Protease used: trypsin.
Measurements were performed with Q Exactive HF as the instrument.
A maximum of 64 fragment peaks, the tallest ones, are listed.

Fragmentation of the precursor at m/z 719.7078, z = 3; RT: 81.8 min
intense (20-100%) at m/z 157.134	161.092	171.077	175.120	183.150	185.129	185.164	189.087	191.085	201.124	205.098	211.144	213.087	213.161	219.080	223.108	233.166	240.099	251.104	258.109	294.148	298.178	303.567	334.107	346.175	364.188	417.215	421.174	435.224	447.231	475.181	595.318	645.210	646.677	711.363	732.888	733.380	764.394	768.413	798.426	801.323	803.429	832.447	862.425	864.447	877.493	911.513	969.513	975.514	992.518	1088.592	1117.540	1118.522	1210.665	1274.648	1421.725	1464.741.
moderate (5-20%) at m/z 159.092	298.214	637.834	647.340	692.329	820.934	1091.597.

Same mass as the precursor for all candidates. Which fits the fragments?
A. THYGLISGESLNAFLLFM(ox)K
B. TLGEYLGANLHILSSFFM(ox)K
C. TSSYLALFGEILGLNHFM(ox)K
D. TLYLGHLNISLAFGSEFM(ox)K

C
Ion types: b and y; matched: 1 for A, 1 for B, 10 for C and 1 for D.

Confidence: near certain
Peaks accounted for:
161.092 a2
171.077 b2-H2O
189.087 b2
258.109 b3-H2O
294.148 y2
298.214 int LAL
346.175 int SYL-H2O
364.188 int SYL
421.174 b4-H2O
435.224 int SYLA
637.834 y11^2
711.363 y12^2
798.426 y7-CH4SO
803.429 y14^2
862.425 y7
911.513 y8-CH4SO
975.514 y8
1088.592 y9
1210.665 y11-CH4SO
1274.648 y11
1421.725 y12